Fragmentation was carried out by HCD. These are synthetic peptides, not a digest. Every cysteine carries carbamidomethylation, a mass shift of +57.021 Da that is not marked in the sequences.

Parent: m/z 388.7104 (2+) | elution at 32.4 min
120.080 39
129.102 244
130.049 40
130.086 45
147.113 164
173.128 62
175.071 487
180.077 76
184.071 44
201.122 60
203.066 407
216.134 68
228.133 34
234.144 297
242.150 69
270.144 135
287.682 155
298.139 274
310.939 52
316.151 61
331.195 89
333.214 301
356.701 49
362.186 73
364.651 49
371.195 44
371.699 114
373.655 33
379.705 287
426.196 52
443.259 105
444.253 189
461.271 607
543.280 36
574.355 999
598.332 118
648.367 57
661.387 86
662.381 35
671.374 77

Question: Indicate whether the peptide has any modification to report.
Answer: No modifications to list.

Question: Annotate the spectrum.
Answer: 129.102 y1-H2O, 130.086 y1-NH3, 147.113 y1, 173.128 internal-SL-CO, 175.071 a2, 201.122 internal-SL, 203.066 b2, 216.134 y2-H2O, 228.133 internal-QV, 234.144 y2, 242.150 internal-LQ, 287.682 y5++, 298.139 b3-H2O, 316.151 b3, 331.195 y6++, 333.214 y3, 379.705 p-H2O++, 426.196 b4-H2O, 443.259 y4-H2O, 461.271 y4, 543.280 b5, 574.355 y5, 661.387 y6

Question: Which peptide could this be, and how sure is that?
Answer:
1) DSLQVSK: 0.99

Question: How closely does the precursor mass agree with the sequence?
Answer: The calculated m/z comes out at 388.7111, for an error of -1.7 ppm.

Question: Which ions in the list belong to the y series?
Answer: y1, y2, y3, y4, y5 and y6.